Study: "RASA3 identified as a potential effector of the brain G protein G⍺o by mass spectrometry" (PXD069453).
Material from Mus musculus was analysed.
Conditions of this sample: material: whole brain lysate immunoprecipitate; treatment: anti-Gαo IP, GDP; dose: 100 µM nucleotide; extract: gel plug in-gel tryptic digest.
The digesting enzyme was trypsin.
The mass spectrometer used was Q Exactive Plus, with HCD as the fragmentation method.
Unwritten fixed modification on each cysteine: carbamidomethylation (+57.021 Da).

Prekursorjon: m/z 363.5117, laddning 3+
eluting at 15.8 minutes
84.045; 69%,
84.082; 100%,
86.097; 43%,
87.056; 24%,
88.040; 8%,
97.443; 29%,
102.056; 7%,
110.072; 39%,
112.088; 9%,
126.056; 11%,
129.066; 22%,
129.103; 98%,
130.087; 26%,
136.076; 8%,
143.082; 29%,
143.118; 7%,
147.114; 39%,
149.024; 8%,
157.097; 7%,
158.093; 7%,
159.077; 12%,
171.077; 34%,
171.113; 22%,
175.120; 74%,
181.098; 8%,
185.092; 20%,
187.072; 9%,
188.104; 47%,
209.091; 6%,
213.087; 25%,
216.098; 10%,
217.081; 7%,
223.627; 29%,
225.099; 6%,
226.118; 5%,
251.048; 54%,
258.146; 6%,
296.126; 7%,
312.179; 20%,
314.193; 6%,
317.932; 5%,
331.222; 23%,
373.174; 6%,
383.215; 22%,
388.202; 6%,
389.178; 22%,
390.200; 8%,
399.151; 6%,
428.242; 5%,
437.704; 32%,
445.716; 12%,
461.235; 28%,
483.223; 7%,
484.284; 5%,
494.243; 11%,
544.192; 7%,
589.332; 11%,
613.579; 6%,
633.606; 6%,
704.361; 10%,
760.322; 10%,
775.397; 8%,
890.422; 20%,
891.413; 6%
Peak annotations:
- y1+, 147.114
- y3+, 390.200
- y4+, 461.235
- y5+, 589.332
- y6+, 704.361
- y7+, 775.397
- y7++, 388.202
- y8+, 890.422
- y8++, 445.716
- y9++, 494.243
- y1-H2O+, 129.103
- y1-NH3+, 130.087
- y2-H2O+, 258.146
- y3-NH3+, 373.174
- b2-H2O+, 181.098
- b3-H2O+, 296.126
- a2+, 171.113
- imm E-H2O, 84.045
- imm K-NH3, 84.082
- imm N, 87.056
- imm D, 88.040
- imm E, 102.056
Top candidate: TPDADKANEK
Confidence: near certain
Other contenders: -
Modifications: none | Calculated mass: 1087.5146 Da | Precursor error: -1.2 ppm | Intensity explained: 42% | Cleavages seen: 8 of 9 | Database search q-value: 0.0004 | Protein: Heat shock protein 105 kDa (Hsph1, Q61699) | Protein positions: 568-577 | Taxon: Mus musculus | Precursor neutral mass: 1087.513 Da | Order taken from the database: N8-E9